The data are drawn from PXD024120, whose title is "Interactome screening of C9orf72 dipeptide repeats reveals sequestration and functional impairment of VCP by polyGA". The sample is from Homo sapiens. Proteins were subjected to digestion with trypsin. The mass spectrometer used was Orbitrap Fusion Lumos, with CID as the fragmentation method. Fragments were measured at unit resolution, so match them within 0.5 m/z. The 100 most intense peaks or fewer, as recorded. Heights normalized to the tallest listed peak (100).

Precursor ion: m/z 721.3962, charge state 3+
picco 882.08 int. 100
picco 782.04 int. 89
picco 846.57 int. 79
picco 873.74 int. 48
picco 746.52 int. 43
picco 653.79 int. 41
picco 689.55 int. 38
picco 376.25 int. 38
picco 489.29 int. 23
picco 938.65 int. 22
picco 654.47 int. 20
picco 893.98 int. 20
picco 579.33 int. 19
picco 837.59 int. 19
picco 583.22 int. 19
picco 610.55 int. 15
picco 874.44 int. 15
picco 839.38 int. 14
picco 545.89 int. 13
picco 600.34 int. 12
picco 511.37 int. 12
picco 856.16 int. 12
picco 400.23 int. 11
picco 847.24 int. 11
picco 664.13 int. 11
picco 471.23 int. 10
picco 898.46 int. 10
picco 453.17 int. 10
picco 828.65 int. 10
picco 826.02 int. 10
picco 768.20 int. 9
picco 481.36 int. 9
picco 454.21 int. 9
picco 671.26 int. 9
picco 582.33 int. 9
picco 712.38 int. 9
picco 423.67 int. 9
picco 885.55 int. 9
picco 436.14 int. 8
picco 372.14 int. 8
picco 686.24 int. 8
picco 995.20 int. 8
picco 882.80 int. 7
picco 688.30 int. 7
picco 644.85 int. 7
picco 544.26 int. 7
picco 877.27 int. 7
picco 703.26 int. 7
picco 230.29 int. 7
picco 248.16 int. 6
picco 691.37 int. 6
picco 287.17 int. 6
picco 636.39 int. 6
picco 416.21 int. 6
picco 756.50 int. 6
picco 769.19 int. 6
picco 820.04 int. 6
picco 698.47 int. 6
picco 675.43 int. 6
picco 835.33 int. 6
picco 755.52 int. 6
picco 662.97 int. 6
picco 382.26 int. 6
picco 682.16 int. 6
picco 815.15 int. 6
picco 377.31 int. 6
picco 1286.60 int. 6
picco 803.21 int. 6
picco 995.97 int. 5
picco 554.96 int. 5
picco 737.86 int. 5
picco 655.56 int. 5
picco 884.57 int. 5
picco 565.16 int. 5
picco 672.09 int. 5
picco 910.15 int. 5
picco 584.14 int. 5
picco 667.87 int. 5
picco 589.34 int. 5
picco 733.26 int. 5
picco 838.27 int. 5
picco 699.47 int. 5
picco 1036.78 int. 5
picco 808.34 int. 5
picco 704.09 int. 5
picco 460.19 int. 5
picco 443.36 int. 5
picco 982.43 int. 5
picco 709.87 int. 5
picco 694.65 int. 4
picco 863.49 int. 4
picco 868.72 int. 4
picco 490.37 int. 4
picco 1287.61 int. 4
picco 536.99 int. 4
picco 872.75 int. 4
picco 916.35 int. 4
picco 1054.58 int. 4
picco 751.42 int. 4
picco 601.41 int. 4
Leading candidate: TANLAEANASEEDK[TMT6plex]IK[TMT6plex] (99%)
PTMs: a TMT 6/10/11-plex tag on K14 and a TMT 6/10/11-plex tag on K16
Formula: C86[13C]8H158N22[15N]2O33
Calculated monoisotopic mass: 2161.1632 Da
Precursor mass error: +1.6 ppm
Bond coverage: 14 of 15
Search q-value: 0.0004
Organism: Homo sapiens
What each peak is:
mz,ion
882.08,y12(2+)
782.04,y10(2+)
846.57,y3
746.52,y9(2+)
653.79,y7(2+)
689.55,y8(2+)
376.25,y1
489.29,y2
938.65,y13(2+)
893.98,b15(2+)
837.59,b14(2+) or y11-H2O(2+)
583.22,b6-NH3
610.55,y6(2+)
839.38,b9-NH3
545.89,y5(2+)
600.34,b6
400.23,b4
664.13,y14(3+)
471.23,b5
453.17,b5-H2O
828.65,y3-H2O or b14-H2O(2+)
481.36,y4(2+)
671.26,b7
582.33,b6-H2O or y12-H2O(3+)
287.17,b3
377.31,y1 isotope
584.14,b6-NH3 isotope
490.37,y2 isotope